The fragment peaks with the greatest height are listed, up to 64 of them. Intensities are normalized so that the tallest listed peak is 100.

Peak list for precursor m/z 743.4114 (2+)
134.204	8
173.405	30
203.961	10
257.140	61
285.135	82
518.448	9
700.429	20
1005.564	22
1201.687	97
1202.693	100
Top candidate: HFPVMLTTDIALK
Chance of being right: 60%
Could also be: anything else, 40%
Neutral mass: 1484.808 Da
Peaks accounted for: 1005.564 [y9] | 1201.687 [y11] | 285.135 [b2] | 257.140 [a2] | 1202.693 [y11+i]

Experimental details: Sample organism: Ferrimicrobium acidiphilum DSM 19497. Sample conditions: strain: DSM 19497; material: cells. The proteins had been digested by trypsin. For these measurements the instrument was Orbitrap Fusion and fragmentation was done by HCD.